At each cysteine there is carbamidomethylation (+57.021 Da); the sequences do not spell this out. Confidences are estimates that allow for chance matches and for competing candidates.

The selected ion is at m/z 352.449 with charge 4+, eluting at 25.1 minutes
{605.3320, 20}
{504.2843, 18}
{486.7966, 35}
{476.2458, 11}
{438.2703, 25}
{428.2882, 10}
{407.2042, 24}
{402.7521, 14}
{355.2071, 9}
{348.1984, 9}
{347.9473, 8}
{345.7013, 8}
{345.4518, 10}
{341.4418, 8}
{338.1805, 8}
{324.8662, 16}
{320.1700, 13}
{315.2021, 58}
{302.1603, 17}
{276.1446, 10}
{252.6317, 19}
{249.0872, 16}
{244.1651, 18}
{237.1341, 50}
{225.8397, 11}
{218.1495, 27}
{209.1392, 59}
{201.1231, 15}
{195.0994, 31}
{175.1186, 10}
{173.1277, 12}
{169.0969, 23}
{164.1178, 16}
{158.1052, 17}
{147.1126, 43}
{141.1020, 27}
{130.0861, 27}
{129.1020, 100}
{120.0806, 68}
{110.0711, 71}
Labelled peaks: 110.0711 (Imm-H); 120.0806 (Imm-F); 129.1020 (y1-H2O); 130.0861 (y1-NH3); 141.1020 (internal PA-CO); 147.1126 (y1); 158.1052 (y3²⁺); 169.0969 (internal PA); 201.1231 (y2-NH3); 209.1392 (a2); 218.1495 (y2); 237.1341 (b2); 315.2021 (y3); 320.1700 (b3-H2O); 324.8662 (y9³⁺); 338.1805 (b3); 347.9473 (p-H2O⁴⁺); 348.1984 (p-H2O⁴⁺+i); 402.7521 (y7²⁺); 428.2882 (y4); 438.2703 (y8²⁺); 486.7966 (y9²⁺)
Putative peptide: HVTN(-17.03)PAFTKLPAK (prob. 90%)
PTMs: ammonia loss on N4
Bond coverage: 9 of 12
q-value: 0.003
Source protein: SWI/SNF complex subunit SMARCC1 (SMARCC1, Q92922)
Position in protein: 95-107
Precursor neutral mass: 1405.767 Da
Order not shown by the fragments: H1-V2, F7-K9

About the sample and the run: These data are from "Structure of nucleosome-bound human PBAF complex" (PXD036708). Sample source (organism): Homo sapiens. Sample details: strain: Expi293F; material: purified recombinant PBAF complex bound to acetylated nucleosome; treatment: DSS cross-linking with ADP-BeF3. Digestion protease: trypsin. Mass spectrometer: Q Exactive. Fragmentation method: HCD.